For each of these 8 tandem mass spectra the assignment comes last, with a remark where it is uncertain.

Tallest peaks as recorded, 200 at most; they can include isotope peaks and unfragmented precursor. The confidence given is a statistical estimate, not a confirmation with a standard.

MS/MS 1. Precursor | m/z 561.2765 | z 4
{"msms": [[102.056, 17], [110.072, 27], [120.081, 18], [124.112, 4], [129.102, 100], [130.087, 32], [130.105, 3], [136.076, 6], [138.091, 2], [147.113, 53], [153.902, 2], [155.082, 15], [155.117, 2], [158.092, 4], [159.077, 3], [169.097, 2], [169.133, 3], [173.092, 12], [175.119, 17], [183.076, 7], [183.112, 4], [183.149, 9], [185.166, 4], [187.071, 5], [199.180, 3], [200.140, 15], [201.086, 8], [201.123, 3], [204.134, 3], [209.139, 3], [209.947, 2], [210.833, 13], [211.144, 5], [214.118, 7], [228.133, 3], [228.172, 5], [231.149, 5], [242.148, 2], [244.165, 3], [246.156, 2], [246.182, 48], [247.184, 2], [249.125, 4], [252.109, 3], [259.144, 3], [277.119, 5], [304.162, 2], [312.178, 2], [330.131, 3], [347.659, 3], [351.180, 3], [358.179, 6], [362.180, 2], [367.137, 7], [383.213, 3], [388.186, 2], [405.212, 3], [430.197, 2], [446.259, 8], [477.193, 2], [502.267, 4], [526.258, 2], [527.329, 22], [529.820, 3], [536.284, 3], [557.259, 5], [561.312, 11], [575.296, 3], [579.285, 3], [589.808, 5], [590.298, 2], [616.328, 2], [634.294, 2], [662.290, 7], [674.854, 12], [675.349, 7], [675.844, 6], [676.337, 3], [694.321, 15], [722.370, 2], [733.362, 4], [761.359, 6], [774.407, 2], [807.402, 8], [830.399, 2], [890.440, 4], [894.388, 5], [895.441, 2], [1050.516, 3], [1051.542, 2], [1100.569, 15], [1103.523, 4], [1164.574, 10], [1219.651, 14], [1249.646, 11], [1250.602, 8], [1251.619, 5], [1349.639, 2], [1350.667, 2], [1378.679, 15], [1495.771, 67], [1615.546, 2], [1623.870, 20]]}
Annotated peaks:
m/z 175.119: y1 +R
m/z 312.178: y2 +H
m/z 383.213: y3 +A
m/z 557.259: y4 +C[+71.0371]
m/z 694.321: y5 +H
m/z 347.659: y5 2+
m/z 807.402: y6 +I
m/z 1164.574: y9 +PLM[+15.9949]
m/z 201.086: b2 +EA
m/z 158.092: y1-NH3
m/z 890.440: y7-CH4SO
m/z 1100.569: y9-CH4SO
m/z 183.076: b2-H2O
m/z 662.290: b6-H2O
m/z 761.359: b7-H2O
m/z 579.285: b11-H2O 2+
m/z 102.056: a1
m/z 173.092: a2
m/z 110.072: imm H
Best candidate: EALDNHVIGEPLM[+15.9949]IHC[+71.0371]AHR
Certainty: probable
Other contenders: -

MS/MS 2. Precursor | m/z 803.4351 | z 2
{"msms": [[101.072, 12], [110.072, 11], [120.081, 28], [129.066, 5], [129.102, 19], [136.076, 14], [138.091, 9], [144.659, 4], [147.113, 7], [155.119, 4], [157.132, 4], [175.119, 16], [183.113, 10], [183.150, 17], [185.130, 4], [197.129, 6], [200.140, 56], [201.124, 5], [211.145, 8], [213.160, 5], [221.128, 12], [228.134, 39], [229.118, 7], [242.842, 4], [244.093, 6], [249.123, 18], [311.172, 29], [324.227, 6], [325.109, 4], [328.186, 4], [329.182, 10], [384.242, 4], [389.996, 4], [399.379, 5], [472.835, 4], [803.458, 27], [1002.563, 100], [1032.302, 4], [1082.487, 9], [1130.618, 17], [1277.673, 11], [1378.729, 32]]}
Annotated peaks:
m/z 175.119: y1 +R
m/z 1002.563: y8
m/z 1130.618: y9 +Q
m/z 1378.729: y11 +TF
m/z 228.134: b2 +NI
m/z 329.182: b3 +T
m/z 311.172: b3-H2O
m/z 200.140: a2
m/z 201.124: VE-CO internal
m/z 221.128: TF-CO internal
m/z 229.118: VE internal
m/z 249.123: TF internal
m/z 101.072: imm Q
m/z 120.081: imm F
Best candidate: NITFQPFVEEIIR
Certainty: probable
Other contenders: -

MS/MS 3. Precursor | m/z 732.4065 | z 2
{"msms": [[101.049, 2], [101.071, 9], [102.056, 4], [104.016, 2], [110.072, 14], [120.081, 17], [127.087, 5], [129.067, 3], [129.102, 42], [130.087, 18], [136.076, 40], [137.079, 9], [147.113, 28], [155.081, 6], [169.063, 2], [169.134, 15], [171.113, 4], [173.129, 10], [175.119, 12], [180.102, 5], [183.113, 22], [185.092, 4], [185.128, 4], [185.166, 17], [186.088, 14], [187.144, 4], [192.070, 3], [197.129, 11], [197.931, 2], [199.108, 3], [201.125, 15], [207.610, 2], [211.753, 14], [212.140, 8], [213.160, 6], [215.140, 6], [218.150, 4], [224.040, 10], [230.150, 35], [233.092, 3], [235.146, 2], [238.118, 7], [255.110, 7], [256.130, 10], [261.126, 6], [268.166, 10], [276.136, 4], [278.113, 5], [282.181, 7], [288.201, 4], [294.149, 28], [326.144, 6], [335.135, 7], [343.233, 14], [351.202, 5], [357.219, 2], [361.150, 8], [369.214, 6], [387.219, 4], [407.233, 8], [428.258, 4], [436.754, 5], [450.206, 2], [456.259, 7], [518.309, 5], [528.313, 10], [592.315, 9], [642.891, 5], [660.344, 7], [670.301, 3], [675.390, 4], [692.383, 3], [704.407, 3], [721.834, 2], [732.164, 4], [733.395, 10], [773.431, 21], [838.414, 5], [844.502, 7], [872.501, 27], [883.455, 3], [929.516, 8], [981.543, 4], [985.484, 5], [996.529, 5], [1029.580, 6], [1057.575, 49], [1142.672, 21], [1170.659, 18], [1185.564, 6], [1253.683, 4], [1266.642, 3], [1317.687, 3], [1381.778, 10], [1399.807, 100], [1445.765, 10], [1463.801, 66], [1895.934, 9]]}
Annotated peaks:
m/z 147.113: y1 +K
m/z 294.149: y2 +M(+15.99)
m/z 407.233: y3 +I
m/z 592.315: y5 +GQ
m/z 456.259: b4
m/z 660.344: b6 +GF
m/z 773.431: b7 +L
m/z 387.219: b7 2+
m/z 872.501: b8 +V
m/z 436.754: b8 2+
m/z 929.516: b9 +G
m/z 1057.575: b10 +Q
m/z 1170.659: b11 +I
m/z 1317.687: b12 +M(+15.99)
m/z 129.102: y1-H2O
m/z 130.087: y1-NH3
m/z 230.150: y2-CH4SO
m/z 276.136: y2-H2O
m/z 343.233: y3-CH4SO
m/z 528.313: y5-CH4SO
m/z 255.110: b2-NH3
m/z 326.144: b3-NH3
m/z 428.258: a4
m/z 844.502: a8
m/z 1029.580: a10
m/z 1142.672: a11
m/z 1463.801: precursor
m/z 101.071: imm Q
m/z 120.081: imm F
Best candidate: DRAIGFLVGQIM(+15.99)K
Certainty: confident
Other contenders: -

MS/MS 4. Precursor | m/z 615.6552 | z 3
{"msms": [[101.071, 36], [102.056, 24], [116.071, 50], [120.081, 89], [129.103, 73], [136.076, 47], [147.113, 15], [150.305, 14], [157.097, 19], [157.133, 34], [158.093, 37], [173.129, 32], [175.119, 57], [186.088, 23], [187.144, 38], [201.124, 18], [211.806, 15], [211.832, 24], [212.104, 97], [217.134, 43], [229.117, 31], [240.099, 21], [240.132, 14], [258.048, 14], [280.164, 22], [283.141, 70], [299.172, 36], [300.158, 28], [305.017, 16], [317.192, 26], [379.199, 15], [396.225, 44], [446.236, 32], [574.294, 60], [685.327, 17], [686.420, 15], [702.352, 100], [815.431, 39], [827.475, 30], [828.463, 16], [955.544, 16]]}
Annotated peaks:
m/z 175.119: y1 +R
m/z 317.192: y3 +AA
m/z 446.236: y4 +E
m/z 574.294: y5 +Q
m/z 702.352: y6 +Q
m/z 815.431: y7 +L
m/z 212.104: b2 +NP
m/z 283.141: b3 +A
m/z 396.225: b4 +L
m/z 158.093: y1-NH3
m/z 685.327: y6-NH3
m/z 379.199: b4-NH3
m/z 101.071: imm Q
m/z 102.056: imm E
m/z 120.081: imm F
Best candidate: NPALPFTTSTLQQEAAR
Certainty: confident
Other contenders: -

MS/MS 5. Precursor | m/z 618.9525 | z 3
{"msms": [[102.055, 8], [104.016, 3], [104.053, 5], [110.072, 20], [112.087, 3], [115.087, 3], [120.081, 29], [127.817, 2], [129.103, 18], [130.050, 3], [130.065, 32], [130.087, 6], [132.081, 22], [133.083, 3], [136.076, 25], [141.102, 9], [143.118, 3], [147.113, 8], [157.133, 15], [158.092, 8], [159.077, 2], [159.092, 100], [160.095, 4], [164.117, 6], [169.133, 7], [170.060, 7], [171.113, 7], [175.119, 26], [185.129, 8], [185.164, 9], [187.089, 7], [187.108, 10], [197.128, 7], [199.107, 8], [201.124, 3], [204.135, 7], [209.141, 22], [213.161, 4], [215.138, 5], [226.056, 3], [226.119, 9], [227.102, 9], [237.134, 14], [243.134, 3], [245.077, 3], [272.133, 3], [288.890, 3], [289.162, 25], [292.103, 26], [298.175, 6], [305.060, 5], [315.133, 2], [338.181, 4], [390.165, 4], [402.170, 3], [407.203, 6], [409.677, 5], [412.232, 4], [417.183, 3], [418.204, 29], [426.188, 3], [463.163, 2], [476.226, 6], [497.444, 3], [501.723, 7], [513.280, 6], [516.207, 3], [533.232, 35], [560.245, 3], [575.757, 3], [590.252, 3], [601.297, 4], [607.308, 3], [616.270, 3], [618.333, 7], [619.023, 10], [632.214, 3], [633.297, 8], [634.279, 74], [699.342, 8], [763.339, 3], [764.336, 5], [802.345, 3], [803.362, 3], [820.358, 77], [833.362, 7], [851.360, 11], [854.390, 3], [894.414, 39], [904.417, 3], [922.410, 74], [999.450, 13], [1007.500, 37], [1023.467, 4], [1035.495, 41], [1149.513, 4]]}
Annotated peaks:
m/z 175.119: y1 +R
m/z 289.162: y2 +N
m/z 418.204: y3 +E
m/z 533.232: y4 +D
m/z 634.279: y5 +T
m/z 820.358: y6 +W
m/z 407.203: b3 +YSR
m/z 633.297: b5 +PE
m/z 764.336: b6 +M
m/z 426.188: b7 2+ +S
m/z 922.410: b8 +A
m/z 1035.495: b9 +I
m/z 158.092: y1-NH3
m/z 272.133: y2-NH3
m/z 516.207: y4-NH3
m/z 802.345: y6-H2O
m/z 402.170: y6-NH3 2+
m/z 616.270: b5-NH3
m/z 833.362: b7-H2O
m/z 417.183: b7-H2O 2+
m/z 894.414: a8
m/z 1007.500: a9
m/z 157.133: AI-CO internal
m/z 159.077: SA internal
m/z 185.129: AI internal
m/z 199.107: PE-CO internal
m/z 227.102: PE internal
m/z 245.077: DE internal
m/z 102.055: imm E
m/z 104.053: imm M
m/z 112.087: imm R-NH3
m/z 136.076: imm Y
m/z 159.092: imm W
m/z 160.095: imm W M+1
Best candidate: YSRPEMSAIWTDENR
Certainty: confident
Other contenders: -

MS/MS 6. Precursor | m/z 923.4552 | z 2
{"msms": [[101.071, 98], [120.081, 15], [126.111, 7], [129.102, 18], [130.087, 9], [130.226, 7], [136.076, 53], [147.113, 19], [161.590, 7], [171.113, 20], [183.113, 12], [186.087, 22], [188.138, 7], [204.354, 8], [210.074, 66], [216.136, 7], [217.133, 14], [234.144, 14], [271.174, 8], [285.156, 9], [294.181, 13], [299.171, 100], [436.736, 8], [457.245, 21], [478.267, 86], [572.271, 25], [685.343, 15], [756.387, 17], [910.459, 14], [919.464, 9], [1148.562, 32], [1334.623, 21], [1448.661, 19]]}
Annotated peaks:
m/z 147.113: y1 +K
m/z 294.181: y2 +F
m/z 457.245: y3 +Y
m/z 572.271: y4 +D
m/z 756.387: y6 +AL
m/z 919.464: y7 +Y
m/z 1148.562: y9 +TQ
m/z 1334.623: y11 +GE
m/z 1448.661: y12 +N
m/z 171.113: b2 +LG
m/z 299.171: b3 +Q
m/z 129.102: y1-H2O
m/z 130.087: y1-NH3
m/z 271.174: a3
m/z 186.087: GQ internal
m/z 285.156: GQV internal
m/z 101.071: imm Q
m/z 120.081: imm F
m/z 136.076: imm Y
Best candidate: LGQVNGETQYALDYFK
Certainty: confident
Other contenders: -

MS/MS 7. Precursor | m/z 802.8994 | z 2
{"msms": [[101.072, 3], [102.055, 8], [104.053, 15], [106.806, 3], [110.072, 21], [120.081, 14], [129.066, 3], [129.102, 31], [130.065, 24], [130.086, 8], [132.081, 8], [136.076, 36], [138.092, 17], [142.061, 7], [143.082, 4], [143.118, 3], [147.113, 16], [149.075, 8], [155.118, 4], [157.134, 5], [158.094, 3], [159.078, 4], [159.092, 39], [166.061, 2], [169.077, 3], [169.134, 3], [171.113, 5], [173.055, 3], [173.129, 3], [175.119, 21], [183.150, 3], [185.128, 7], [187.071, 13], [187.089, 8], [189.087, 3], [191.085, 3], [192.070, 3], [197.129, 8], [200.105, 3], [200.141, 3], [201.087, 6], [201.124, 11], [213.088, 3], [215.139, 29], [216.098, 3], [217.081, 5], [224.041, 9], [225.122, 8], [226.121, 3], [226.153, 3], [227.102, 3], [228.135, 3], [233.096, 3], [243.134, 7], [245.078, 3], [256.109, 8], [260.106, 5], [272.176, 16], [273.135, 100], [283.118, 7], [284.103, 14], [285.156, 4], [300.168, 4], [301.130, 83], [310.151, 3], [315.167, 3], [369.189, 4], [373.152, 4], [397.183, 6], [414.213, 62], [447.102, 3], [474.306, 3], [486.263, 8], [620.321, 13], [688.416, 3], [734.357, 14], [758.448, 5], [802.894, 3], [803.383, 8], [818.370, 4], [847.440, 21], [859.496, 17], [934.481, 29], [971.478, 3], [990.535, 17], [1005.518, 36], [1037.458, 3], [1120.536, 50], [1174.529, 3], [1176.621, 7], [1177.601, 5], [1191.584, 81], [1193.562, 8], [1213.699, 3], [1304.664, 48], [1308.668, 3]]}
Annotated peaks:
m/z 175.119: y1 +R
m/z 620.321: y6
m/z 734.357: y7 +N
m/z 847.440: y8 +L
m/z 934.481: y9 +S
m/z 1005.518: y10 +A
m/z 1120.536: y11 +D
m/z 1191.584: y12 +A
m/z 1304.664: y13 +L
m/z 301.130: b2 +NW
m/z 414.213: b3 +L
m/z 158.094: y1-NH3
m/z 283.118: b2-H2O
m/z 284.103: b2-NH3
m/z 397.183: b3-NH3
m/z 273.135: a2
m/z 802.894: precursor 2+
m/z 157.134: LA-CO internal
m/z 159.078: AS internal
m/z 173.129: SL-CO internal
m/z 185.128: LA internal
m/z 187.071: AD internal
m/z 200.141: LN-CO internal
m/z 201.124: SL internal
m/z 228.135: LN internal
m/z 285.156: LNG internal
m/z 315.167: SLN internal
m/z 104.053: imm M
m/z 159.092: imm W
Best candidate: NWLADASLNGSGMLR
Certainty: confident
Other contenders: -

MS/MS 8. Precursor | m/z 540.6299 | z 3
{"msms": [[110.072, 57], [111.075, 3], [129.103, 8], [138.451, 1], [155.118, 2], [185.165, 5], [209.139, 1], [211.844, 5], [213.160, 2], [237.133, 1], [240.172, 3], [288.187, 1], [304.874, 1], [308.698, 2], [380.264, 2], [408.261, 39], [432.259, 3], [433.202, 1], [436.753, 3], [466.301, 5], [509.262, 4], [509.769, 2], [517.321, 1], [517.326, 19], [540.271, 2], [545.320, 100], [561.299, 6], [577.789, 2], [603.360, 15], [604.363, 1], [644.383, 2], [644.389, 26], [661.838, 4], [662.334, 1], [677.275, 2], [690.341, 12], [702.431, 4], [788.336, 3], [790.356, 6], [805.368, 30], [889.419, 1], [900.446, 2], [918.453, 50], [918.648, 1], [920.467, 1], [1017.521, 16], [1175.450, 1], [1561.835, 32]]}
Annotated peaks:
m/z 408.261: y7 2+
m/z 690.341: b7
m/z 805.368: b8 +D
m/z 129.103: y1-H2O
Best candidate: GFDAVTVDKIAERAK
Certainty: possible
Other contenders: -

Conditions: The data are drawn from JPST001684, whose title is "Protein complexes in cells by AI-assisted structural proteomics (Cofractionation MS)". Sample from Bacillus subtilis subsp. subtilis str. 168. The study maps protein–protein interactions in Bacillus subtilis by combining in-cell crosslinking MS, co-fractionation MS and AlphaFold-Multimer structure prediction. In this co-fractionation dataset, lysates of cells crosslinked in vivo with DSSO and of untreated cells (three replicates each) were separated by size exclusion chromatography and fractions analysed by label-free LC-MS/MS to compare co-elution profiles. Digestion of the proteins employed trypsin. The mass spectrometer used for acquisition was Q Exactive.